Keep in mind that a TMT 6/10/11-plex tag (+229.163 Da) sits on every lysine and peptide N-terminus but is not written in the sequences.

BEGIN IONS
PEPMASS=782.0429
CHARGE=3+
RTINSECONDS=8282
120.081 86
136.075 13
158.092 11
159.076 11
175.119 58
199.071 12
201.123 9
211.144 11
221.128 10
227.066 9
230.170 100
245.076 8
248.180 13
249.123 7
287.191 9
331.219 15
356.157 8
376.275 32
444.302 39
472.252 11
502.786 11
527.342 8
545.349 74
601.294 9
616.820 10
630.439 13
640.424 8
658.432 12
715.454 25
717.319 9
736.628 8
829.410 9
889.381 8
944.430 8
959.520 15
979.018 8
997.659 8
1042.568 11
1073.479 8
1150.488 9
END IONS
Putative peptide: TLTIGEDTFEDLDEVM[Oxidation]DR
ID confidence: very likely
Other candidates: -
Modified residues: oxidation on M16
Calculated monoisotopic mass: 2343.0991 Da
Mass error: +3.3 ppm
Explained intensity: 75%
Bonds covered: 7 of 17
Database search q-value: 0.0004
Order not fixed by the main ion series: E6-D7, T8-D17
Fragment ions:
F immonium	120.081
y1-NH3	158.092
y1	175.119
internal TF-CO	221.128
internal ED-H2O	227.066
whole tag	230.170
internal ED	245.076
internal TF	249.123
b1	331.219
b2	444.302
y4-CH4SO	472.252
b3-H2O	527.342
b3	545.349
y5-CH4SO	601.294
a4	630.439
b4-H2O	640.424
b4	658.432
b5	715.454
y7-CH4SO	829.410
y8-CH4SO	944.430
b7	959.520
b8-H2O	1042.568
y9-CH4SO	1073.479

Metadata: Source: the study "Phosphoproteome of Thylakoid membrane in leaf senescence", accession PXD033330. The biological material was derived from Arabidopsis thaliana. Recorded for this sample: material: leaf thylakoid membrane; extract: phosphopeptides (Fe3+-NTA IMAC enrichment); fraction: 03. The proteins had been digested by trypsin. Recorded on Q Exactive.